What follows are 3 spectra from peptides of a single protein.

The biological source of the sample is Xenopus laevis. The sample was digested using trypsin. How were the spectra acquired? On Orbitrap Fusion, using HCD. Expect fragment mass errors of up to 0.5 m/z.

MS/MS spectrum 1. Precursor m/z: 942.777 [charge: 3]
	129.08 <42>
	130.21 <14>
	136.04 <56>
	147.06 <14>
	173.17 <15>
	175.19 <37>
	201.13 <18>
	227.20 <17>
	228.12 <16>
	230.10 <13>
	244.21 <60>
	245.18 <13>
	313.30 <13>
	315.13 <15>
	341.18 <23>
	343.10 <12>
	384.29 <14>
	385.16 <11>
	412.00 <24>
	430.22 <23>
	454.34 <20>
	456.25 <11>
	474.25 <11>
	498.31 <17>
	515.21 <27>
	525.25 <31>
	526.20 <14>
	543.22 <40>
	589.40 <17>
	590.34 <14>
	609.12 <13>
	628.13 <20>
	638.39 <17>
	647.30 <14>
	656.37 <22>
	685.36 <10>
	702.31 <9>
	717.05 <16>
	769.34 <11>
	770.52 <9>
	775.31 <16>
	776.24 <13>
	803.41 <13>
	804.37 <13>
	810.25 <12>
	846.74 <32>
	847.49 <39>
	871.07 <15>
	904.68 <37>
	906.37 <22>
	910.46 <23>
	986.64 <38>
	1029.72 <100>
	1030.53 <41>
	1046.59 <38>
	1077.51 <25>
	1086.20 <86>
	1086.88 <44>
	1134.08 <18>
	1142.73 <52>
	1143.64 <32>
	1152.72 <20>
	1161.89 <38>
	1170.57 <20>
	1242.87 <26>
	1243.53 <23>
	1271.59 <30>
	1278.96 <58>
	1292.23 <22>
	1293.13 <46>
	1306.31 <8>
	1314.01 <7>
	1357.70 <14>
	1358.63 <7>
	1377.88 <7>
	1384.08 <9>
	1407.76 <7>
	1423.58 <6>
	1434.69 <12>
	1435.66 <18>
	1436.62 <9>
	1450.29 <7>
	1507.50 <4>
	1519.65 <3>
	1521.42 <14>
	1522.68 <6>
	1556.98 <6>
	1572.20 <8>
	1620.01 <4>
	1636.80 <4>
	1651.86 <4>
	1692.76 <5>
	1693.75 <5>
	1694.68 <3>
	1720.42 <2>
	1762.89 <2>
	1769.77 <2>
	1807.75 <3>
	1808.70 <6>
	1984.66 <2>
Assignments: imm. Y (136.04), a2 (173.17), y1 (175.19), b2 (201.13), b5 (430.22), a6 (515.21), b6-H2O (525.25), b6-H2O isotope (526.20), b6 (543.22), b7-H2O (638.39), y5 (647.30), b7 (656.37), b8 (769.34), y6 (775.31), y14++ (846.74), y15++ (904.68), y7 (906.37), y17++ (1029.72), y18++ (1086.20), y19++ (1142.73), y9 (1170.57), y10 (1271.59), y23++ (1314.01), y11 (1434.69), y14 (1692.76), y14 isotope (1693.75), y15 (1807.75)
Proposed sequence: LSDGGLLLSYDGNSYTTYMKEEVDR
ID confidence: confident
Close rivals: none in contention

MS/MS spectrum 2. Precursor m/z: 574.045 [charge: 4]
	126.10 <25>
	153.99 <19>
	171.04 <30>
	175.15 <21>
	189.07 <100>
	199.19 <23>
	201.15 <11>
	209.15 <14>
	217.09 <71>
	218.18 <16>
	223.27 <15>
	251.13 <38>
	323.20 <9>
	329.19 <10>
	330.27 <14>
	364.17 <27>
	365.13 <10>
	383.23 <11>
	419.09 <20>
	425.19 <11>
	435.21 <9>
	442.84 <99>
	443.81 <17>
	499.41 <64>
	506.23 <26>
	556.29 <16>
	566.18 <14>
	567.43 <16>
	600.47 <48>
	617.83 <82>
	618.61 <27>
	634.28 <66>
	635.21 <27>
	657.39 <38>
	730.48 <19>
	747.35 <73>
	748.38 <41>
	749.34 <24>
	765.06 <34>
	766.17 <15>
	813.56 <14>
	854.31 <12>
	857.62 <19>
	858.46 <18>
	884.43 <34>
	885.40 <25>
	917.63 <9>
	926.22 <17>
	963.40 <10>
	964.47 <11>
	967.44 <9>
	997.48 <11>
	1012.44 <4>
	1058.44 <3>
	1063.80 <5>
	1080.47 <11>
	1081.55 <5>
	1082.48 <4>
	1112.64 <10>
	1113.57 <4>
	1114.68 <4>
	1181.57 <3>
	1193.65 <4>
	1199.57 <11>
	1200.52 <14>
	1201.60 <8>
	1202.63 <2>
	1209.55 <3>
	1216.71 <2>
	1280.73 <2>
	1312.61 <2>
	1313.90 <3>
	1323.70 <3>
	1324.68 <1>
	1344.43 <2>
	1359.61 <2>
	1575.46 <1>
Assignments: y1 (175.15), a2 (189.07), b2 (217.09), b3 (330.27), b7++ (383.23), y3 (419.09), b4-H2O (425.19), y7++ (442.84), y8++ (499.41), y4 (506.23), y10++ (600.47), y16+++ (617.83), y5 (634.28), y5 isotope (635.21), y6 (747.35), y6 isotope (748.38), y13++ (765.06), y15++ (857.62), y7 (884.43), y7 isotope (885.40), y16++ (926.22), b9-H2O (963.40), b9-NH3 (964.47), y8 (997.48), y9 (1112.64), y9 isotope (1113.57), b11 (1181.57), y10 (1199.57), y11 (1312.61)
Proposed sequence: SEILHANSELSDIHIQSMLR
ID confidence: confident
Close rivals: none in contention

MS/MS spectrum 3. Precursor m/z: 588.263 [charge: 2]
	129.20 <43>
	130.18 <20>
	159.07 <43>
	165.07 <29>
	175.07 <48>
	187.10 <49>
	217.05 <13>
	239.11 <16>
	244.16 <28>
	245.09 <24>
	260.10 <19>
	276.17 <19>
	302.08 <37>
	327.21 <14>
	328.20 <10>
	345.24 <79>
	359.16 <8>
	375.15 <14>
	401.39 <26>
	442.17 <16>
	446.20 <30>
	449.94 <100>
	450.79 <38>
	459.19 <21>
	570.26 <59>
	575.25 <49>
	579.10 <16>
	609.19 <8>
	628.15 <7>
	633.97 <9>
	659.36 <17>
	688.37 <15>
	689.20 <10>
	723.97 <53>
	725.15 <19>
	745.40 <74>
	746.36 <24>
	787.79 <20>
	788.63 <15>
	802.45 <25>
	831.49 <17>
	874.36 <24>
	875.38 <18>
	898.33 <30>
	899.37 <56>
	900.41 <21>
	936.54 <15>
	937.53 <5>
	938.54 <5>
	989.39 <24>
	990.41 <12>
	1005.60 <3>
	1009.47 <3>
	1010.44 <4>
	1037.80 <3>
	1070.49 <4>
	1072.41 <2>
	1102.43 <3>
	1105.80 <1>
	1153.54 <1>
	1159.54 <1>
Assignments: a2 (159.07), y1 (175.07), b2 (187.10), b3 (302.08), y3 (375.15), y4 (446.20), y5 (575.25), p-H2O++ (579.10), y6 (688.37), y7 (745.40), y7 isotope (746.36), y8 (874.36), y9 (989.39), y9 isotope (990.41)
Proposed sequence: DADEGLEAAER
ID confidence: confident
Close rivals: none in contention

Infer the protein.
acetyl-CoA carboxylase (LOC108715603, A0A1L8HZX3).